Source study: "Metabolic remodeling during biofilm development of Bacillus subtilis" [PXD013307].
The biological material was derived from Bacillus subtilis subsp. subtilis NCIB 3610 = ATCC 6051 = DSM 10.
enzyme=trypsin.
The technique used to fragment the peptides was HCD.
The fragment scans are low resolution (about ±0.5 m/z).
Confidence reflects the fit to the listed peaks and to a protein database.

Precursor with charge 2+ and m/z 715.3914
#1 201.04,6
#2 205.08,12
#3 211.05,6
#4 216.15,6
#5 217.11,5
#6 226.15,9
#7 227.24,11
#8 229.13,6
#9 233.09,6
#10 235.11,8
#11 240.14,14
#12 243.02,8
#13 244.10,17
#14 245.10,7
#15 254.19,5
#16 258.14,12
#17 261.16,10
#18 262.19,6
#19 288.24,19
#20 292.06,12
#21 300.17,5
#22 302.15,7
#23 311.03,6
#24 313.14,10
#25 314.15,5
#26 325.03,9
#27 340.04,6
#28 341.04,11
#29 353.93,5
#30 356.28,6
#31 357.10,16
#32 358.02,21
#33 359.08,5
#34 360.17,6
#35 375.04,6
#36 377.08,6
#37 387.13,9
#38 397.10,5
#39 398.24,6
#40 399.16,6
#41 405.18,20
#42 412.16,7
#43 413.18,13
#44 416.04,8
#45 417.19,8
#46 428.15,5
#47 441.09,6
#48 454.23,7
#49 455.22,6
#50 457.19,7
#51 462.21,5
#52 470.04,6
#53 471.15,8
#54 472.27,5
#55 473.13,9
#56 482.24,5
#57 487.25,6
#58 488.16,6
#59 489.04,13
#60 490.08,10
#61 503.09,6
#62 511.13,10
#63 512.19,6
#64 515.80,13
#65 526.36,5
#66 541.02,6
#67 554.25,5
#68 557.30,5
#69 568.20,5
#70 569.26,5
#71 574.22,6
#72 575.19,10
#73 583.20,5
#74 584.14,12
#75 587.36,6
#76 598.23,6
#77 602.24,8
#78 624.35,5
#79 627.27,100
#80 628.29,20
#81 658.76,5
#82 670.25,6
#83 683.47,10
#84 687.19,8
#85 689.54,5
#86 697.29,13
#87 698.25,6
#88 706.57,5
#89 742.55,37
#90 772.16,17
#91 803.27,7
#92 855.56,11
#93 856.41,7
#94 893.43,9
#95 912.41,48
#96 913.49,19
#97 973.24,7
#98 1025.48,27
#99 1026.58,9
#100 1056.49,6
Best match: LSGM(ox)LGIDPLELR, probability 99%
PTMs: oxidation on M4
Explained intensity: 38%
Cleavages seen: 9 of 12
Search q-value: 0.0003
Protein: Probable xanthine dehydrogenase subunit D (pucD, O32144)
Taxon: Bacillus subtilis
Measured neutral mass: 1428.768 Da
Explained peaks:
- y5, 627.27
- y8, 912.41
- y6, 742.55
- y9, 1025.48
- y5 M+1, 628.29
- b4, 405.18
- y8 M+1, 913.49
- y2, 288.24
- b3-H2O, 240.14
- b3, 258.14
- y7, 855.56
- b6, 575.19
- y9 M+1, 1026.58
- b4-H2O, 387.13
- y3, 417.19
- b8, 803.27
- y7 M+1, 856.41
- b2, 201.04
- b6-H2O, 557.30